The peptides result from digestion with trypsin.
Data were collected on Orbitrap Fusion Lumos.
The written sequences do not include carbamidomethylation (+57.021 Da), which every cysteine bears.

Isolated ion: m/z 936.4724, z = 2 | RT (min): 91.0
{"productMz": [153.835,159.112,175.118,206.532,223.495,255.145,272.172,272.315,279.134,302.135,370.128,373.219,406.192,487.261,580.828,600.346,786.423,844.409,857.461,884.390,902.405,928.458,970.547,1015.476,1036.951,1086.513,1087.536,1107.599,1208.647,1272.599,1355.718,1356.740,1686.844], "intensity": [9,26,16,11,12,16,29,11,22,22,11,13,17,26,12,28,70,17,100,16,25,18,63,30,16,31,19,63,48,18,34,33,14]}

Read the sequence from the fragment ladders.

The precursor, m/z 936.4724 with charge state 2+, has neutral mass 1870.930 Da.

We read the y series from the C-terminus, starting from water plus a proton (19.018):
y1 175.118: +156.100 = R
y2 272.172: +97.054 = P
y3 373.219: +101.047 = T
y4 487.261: +114.042 = N
y5 600.346: +113.085 = L/I
y6 786.423: +186.077 = W
y7 857.461: +71.038 = A
y8 970.547: +113.086 = L/I
y9 1107.599: +137.052 = H
y10 1208.647: +101.048 = T
y11 1355.718: +147.071 = F
Delta (MH+ - last y): 516.22 = an unassigned stretch

b series from the N-terminal end, starting value H+ (1.007):
b? 302.135: +301.128 = an unassigned stretch
b? 902.405: +600.270 = an unassigned stretch
b? 1015.476: +113.071 = L/I
b? 1086.513: +71.037 = A
b? 1272.599: +186.086 = W

Joining the ladders at b 302.135 and y 1355.718: 215.09 = perhaps N + T, or Q + S (order unknown)

Reading, N- to C-terminus: <gap 301.128><gap 215.09>FTHLAWLNTPR (unresolved stretches are given as masses). Each L may be isoleucine.

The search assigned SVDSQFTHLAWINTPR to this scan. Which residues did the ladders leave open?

SVD accounts for the 301.128 gap (calc. 301.127).
SQ accounts for the 215.09 gap (calc. 215.091).
Whole peptide: calculated 1870.933 Da, measured 1870.930.

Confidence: very high
Annotation:
- a2, 159.112
- y1, 175.118
- y2-17, 255.145
- y2, 272.172
- b3, 302.135
- y3, 373.219
- y4, 487.261
- y5, 600.346
- y6, 786.423
- y7, 857.461
- b8-18, 884.390
- b8, 902.405
- y8, 970.547
- b9, 1015.476
- b10, 1086.513
- y9, 1107.599
- y10, 1208.647
- b11, 1272.599
- y11, 1355.718